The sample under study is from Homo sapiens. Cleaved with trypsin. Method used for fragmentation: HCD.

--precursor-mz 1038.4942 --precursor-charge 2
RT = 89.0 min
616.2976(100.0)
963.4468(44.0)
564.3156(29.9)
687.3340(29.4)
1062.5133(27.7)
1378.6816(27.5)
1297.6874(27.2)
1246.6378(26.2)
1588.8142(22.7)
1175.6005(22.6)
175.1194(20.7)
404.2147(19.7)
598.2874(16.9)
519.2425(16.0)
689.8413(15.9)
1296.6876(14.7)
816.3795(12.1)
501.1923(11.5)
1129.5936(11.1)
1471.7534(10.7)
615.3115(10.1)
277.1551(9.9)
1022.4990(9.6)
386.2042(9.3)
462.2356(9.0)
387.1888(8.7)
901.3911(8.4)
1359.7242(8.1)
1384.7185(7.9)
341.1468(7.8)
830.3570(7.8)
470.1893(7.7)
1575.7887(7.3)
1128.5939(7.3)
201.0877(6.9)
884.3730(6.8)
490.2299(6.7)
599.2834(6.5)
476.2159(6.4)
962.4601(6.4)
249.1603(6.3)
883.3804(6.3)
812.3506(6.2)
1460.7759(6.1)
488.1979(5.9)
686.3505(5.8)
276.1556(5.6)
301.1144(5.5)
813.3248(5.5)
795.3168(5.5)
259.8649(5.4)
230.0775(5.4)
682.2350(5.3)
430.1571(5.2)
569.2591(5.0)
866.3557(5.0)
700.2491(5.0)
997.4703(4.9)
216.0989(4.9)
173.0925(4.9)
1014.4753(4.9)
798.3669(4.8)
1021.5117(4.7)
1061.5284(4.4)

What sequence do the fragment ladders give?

From precursor m/z 1038.4942 and charge 2+, the neutral mass comes to 2074.974 Da.

Start at 19.018 (water plus a proton) and follow the y series from the C-terminus:
y2 276.1556: +257.1378 = a gap that fits E + K, or R + T (order open)
y3 404.2147: +128.0591 = Q
y4 519.2425: +115.0278 = possibly D
y5 616.2976: +97.0551 = P
y6 687.3340: +71.0364 = A
y7 816.3795: +129.0455 = E
y8 963.4468: +147.0673 = F
y9 1062.5133: +99.0665 = V
y10 1175.6005: +113.0872 = L/I
y11 1246.6378: +71.0373 = A
y12 1359.7242: +113.0864 = L/I
y13 1460.7759: +101.0517 = T
y14 1575.7887: +115.0128 = D
Remaining mass between the last y ion and MH+: 500.19 = a stretch of undetermined residues

b series read N-terminus first; origin at a proton (1.007):
b2 201.0877: +200.0804 = a gap that fits A + E (order open)
b4 430.1571: +229.0694 = a gap that fits D + N (order open)
b5 501.1923: +71.0352 = A
b 830.3570: +329.1647 = a stretch of undetermined residues
b 901.3911: +71.0341 = A
b 1014.4753: +113.0842 = L/I

What the steps support is {200.0804}{229.0694}ADTLALVFEAP{115.0278}Q{257.1378}; they leave the rest open. L is written for L/I.

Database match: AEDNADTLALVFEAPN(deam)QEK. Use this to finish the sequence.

200.0804 = AE (calculated 200.080)
229.0694 = DN (calculated 229.070)
115.0278 = N(deam) (calculated 115.027)
257.1378 = EK (calculated 257.138)
The peptide's calculated mass is 2074.969 Da.

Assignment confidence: 99%
Assignments:
y2: 276.16
y3: 404.21
y4: 519.24
y5: 616.30
y6: 687.33
y7: 816.38
y8: 963.45
y9: 1062.51
y10: 1175.60
y11: 1246.64
y12: 1359.72
y13: 1460.78
y14: 1575.79
b2: 201.09
b4: 430.16
b5: 501.19
b8: 830.36
b9: 901.39
b10: 1014.48
y3-H2O: 386.20
y3-NH3: 387.19
y5-H2O: 598.29
y7-H2O: 798.37
y11-NH3²⁺: 615.31
b7-NH3: 700.25
b8-H2O: 812.35
b8-NH3: 813.32
b9-H2O: 883.38
b9-NH3: 884.37
a2: 173.09
internal-DN: 230.08
internal-DNA: 301.11
internal-PN(deam)Q: 341.15
internal-PN(deam)QE: 470.19